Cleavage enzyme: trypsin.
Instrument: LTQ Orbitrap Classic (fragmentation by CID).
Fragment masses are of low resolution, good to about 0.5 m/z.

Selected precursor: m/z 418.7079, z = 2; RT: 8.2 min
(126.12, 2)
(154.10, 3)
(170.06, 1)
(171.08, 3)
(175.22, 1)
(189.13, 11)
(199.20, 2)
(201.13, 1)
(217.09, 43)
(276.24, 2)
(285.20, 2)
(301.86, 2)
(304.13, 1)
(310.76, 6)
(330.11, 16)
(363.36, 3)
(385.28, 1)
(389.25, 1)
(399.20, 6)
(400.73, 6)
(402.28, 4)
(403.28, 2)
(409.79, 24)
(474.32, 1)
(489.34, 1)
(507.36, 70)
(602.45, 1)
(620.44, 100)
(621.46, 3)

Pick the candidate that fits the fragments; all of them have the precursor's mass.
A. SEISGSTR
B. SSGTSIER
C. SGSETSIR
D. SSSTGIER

A fits best. A count of matched b and y ions gives 9 for A, 2 for B, 1 for C and 4 for D.

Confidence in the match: confident
Fragment ions: 175.22 -> y1, 189.13 -> a2, 217.09 -> b2, 276.24 -> y2, 310.76 -> y6++, 330.11 -> b3, 363.36 -> y3, 399.20 -> b4-H2O, 402.28 -> y4-H2O, 409.79 -> precursor-H2O++, 474.32 -> b5, 507.36 -> y5, 620.44 -> y6, 621.46 -> y6 13C